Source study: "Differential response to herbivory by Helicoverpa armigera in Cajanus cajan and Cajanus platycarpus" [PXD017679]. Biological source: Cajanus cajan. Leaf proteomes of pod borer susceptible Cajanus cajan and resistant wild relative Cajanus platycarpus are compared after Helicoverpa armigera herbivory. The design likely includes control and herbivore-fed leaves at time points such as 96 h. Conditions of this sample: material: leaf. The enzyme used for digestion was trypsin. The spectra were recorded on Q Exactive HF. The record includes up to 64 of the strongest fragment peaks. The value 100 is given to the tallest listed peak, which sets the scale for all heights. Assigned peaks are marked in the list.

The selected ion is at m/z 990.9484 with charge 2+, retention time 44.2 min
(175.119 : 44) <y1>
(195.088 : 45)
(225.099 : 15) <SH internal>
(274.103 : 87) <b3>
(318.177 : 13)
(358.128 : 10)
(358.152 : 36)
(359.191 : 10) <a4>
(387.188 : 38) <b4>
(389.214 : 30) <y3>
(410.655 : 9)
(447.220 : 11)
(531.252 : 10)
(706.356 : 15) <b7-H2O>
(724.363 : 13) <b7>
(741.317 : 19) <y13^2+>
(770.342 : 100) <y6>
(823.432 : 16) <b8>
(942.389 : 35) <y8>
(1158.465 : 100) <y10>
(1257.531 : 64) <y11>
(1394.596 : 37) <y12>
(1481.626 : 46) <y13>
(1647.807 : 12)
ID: TGDLISHVSEGDHEDVDR - 99%
Modifications: none
Elemental formula: C80H125N25O34
Explained intensity: 82%
Bonds covered: 10 of 17